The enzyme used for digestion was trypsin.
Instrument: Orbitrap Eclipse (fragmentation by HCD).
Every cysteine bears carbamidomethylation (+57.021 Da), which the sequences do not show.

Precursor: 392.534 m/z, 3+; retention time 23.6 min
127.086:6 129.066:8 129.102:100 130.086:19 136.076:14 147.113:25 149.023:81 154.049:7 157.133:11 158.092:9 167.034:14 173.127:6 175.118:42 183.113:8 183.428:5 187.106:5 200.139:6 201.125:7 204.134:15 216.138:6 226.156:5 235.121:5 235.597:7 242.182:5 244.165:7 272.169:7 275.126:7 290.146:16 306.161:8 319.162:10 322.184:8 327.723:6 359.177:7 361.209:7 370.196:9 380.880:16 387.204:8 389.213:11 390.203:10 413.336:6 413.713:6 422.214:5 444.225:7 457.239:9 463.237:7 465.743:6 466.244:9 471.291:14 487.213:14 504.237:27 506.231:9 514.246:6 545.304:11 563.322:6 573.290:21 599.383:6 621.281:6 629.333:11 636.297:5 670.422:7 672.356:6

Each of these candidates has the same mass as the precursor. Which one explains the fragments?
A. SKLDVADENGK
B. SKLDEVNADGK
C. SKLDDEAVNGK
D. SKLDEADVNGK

B

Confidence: near certain, 99%
Labelled peaks:
  129.102 y1-H2O
  130.086 y1-NH3
  147.113 y1
  187.106 y2-NH3
  204.134 y2
  216.138 b2
  319.162 y3
  390.203 y4
  487.213 y5-NH3
  504.237 y5
  573.290 b5
  672.356 b6